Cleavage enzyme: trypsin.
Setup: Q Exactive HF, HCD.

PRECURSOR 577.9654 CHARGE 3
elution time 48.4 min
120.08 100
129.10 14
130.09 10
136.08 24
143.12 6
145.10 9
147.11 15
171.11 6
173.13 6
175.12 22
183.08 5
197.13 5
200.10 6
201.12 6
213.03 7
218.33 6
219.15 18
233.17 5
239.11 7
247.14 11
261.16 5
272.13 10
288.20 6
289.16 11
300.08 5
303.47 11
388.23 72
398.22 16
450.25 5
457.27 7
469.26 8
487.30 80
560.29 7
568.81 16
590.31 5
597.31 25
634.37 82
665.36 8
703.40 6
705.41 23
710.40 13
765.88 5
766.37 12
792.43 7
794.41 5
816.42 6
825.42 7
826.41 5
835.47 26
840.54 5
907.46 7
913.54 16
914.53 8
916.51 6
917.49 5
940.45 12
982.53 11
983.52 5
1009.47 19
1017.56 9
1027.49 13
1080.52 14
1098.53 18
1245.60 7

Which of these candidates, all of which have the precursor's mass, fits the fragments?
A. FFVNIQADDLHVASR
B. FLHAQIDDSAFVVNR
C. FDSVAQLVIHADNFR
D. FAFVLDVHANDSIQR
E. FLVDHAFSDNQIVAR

It is B, FLHAQIDDSAFVVNR. Counting the matched b and y ions gives 1 for A, 18 for B, 1 for C, 3 for D and 2 for E.

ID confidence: 0.99
Fragment ions:
175.12: y1
289.16: y2
388.23: y3
487.30: y4
634.37: y5
705.41: y6
792.43: y7
907.46: y8
261.16: b2
398.22: b3
469.26: b4
597.31: b5
710.40: b6
825.42: b7
940.45: b8
1027.49: b9
1098.53: b10
1245.60: b11
272.13: y2-NH3
1009.47: b9-H2O
1080.52: b10-H2O
233.17: a2
200.10: internal AQ
219.15: internal FV-CO
247.14: internal FV
450.25: internal LHAQ
120.08: imm. F